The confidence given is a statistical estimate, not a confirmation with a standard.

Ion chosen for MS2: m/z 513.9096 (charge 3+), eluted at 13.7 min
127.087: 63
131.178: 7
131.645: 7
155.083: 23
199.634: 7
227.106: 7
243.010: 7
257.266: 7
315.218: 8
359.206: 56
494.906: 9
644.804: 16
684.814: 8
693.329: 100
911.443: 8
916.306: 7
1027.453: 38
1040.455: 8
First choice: GPPGQEQSERDPSR - about even
Peak labels:
127.087: 63 a2
131.178: 7 n/a
131.645: 7 n/a
155.083: 23 b2
199.634: 7 n/a
227.106: 7 n/a
243.010: 7 n/a
257.266: 7 n/a
315.218: 8 n/a
359.206: 56 y3
494.906: 9 y13 3+
644.804: 16 y11 2+
684.814: 8 y12-NH3 2+
693.329: 100 y12 2+
911.443: 8 n/a
916.306: 7 n/a
1027.453: 38 n/a
1040.455: 8 n/a

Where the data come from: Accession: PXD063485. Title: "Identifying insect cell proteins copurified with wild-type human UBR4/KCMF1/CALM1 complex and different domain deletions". The sample analysed here came from Trichoplusia ni. Conditions of this sample: strain: High Five cells; material: purified recombinant human UBR4/KCMF1/CALM1 complex with copurified insect proteins; extract: HisTrap affinity and size-exclusion purification. The peptides come from proteins digested with trypsin. Instrument: Orbitrap Exploris 480 (fragmentation by HCD).